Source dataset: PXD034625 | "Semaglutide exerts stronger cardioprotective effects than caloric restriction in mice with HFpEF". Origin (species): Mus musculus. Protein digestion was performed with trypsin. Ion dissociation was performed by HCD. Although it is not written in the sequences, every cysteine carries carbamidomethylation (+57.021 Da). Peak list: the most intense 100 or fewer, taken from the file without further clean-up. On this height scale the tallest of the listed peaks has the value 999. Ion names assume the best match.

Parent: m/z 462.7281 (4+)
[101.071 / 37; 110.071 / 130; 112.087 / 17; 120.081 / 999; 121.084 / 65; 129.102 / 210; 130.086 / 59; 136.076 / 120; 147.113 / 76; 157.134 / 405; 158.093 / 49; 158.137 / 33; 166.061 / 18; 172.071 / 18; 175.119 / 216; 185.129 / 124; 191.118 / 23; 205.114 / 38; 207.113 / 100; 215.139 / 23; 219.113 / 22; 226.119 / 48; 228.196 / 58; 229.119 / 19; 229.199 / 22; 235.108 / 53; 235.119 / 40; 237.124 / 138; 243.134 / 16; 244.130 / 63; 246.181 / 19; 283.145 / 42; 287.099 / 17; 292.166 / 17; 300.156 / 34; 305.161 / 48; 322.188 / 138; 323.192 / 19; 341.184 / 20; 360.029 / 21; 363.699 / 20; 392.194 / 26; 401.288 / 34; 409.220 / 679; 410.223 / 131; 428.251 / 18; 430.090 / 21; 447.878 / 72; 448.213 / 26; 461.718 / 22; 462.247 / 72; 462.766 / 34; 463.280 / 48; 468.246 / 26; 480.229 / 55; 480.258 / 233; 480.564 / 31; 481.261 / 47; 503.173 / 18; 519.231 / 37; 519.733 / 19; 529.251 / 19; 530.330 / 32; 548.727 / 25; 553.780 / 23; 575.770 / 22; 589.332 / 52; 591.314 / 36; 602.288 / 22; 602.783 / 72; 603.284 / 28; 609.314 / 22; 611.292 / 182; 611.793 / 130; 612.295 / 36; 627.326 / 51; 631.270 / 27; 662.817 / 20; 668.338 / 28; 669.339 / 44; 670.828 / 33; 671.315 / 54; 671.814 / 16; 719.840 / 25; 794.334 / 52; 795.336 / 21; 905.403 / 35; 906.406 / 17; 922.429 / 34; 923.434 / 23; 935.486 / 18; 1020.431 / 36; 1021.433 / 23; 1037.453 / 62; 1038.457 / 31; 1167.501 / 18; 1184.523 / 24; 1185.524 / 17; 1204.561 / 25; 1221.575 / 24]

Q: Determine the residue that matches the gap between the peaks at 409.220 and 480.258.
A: It works out to 71.038, which fits alanine (A) (residue mass 71.037).

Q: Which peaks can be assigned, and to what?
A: 175.119 y1 | 322.188 y2 | 409.220 y3 | 205.114 y3^2 | 480.258 y4 | 627.326 y5 | 185.129 b2 | 300.156 b3 | 428.251 b4 | 591.314 b5 | 935.486 b8 | 468.246 b8^2 | 553.780 b10^2 | 1221.575 b11 | 611.292 b11^2 | 158.093 y1-NH3 | 305.161 y2-NH3 | 392.194 y3-NH3 | 462.247 y4-H2O | 609.314 y5-H2O | 1204.561 b11-NH3 | 602.288 b11-H2O^2 | 602.783 b11-NH3^2 | 157.134 a2 | 172.071 int(NG) | 191.118 int(FA-CO) | 207.113 int(SF-CO) | 219.113 int(FA) | 229.119 int(LD) | 235.108 int(SF) | 244.130 int(DK) | 287.099 int(DNG) | 292.166 int(KY) | 112.087 Imm-R-NH3 | 120.081 Imm-F | 136.076 Imm-Y | 121.084 Imm-F+i | 158.137 a2+i | 323.192 y2+i | 410.223 y3+i | 481.261 y4+i | 603.284 b11-NH3^2+i | 611.793 b11^2+i | 612.295 b11^2+2i

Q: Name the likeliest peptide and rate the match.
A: ALDKYKTDNGDFASFR (confident)

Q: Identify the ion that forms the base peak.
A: m/z 120.081 is labelled Imm-F, which refers to the immonium ion of phenylalanine.

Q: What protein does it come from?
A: Histidine-rich glycoprotein (Hrg, Q9ESB3), residues 159 to 174.

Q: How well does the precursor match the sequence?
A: The calculated m/z is 462.7285, so the error is -0.9 ppm.

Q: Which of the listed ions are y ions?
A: y1, y2, y3, y4 and y5.